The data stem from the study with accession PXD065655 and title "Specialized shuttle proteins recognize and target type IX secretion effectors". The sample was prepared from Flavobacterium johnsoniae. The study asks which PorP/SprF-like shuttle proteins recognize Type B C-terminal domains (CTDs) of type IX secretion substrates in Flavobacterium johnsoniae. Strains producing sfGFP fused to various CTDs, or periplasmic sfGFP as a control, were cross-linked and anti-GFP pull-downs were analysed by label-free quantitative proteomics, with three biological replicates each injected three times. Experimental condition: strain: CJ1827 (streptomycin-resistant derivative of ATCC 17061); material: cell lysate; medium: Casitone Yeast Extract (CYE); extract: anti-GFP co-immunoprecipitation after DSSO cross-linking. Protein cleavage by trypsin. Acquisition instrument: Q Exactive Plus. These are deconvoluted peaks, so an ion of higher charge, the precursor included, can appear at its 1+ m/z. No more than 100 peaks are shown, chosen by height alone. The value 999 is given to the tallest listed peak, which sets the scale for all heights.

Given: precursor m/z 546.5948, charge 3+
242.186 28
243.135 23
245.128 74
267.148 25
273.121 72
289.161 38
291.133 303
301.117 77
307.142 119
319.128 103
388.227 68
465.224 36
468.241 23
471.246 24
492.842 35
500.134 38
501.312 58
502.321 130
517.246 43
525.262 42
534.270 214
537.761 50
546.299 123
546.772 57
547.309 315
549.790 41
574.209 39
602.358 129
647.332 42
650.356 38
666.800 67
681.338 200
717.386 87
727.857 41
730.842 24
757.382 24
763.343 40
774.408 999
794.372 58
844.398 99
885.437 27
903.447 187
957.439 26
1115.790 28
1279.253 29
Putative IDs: {"IKFEEM(ox)YFNLC(cam)K": "confident, 99%"}
Modifications: oxidation on M6 and carbamidomethylation on C11
Molecular formula: C75H112N16O21S2
Monoisotopic mass: 1636.7629 Da
Error: -0.2 ppm
Share of listed intensity explained: 20%
Backbone bonds with an ion: 6 of 11
Measured neutral mass: 1636.763 Da
Residues the ladder does not order: I1-K2, F3-E5, N9-L10, C11-K12
Matched peaks: y2+ 307.142, y4+ 534.270, y5+ 681.338, y6+ 844.398, b2+ 242.186, b5+ 647.332, b6+ 794.372, b7+ 957.439, y4-NH3+ 517.246, precursor-CH4SO+++ 525.262